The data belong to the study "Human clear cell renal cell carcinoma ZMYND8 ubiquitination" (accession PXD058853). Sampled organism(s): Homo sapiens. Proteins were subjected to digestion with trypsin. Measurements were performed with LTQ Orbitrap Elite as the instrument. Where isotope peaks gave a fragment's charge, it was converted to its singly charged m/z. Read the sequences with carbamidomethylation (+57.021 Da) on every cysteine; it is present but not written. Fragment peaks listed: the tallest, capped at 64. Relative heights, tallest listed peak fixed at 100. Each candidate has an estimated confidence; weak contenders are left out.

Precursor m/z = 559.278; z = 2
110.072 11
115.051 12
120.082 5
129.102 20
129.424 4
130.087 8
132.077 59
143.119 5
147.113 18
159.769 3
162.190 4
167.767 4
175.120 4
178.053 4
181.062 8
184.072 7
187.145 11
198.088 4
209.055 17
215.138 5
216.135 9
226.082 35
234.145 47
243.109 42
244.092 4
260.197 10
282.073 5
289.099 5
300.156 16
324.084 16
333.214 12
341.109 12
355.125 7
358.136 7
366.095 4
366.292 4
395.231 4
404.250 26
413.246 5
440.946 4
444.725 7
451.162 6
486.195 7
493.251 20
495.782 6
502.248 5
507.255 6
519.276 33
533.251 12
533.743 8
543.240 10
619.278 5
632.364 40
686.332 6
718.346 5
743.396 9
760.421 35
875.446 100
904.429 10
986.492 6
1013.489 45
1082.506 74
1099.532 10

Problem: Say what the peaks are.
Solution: 147.113 y1 +K, 234.145 y2 +S, 333.214 y3 +V, 404.250 y4 +A, 519.276 y5 +D, 632.364 y6 +L, 760.421 y7 +Q, 875.446 y8 +D, 243.109 b2 +NQ, 358.136 b3 +D, 486.195 b4 +Q, 129.102 y1-H2O, 130.087 y1-NH3, 216.135 y2-H2O, 743.396 y7-NH3, 493.251 y9-H2O(2+), 226.082 b2-NH3, 341.109 b3-NH3, 244.092 internal QD, 300.156 internal LDA

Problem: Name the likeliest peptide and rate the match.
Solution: NQDQLDAVSK, 99%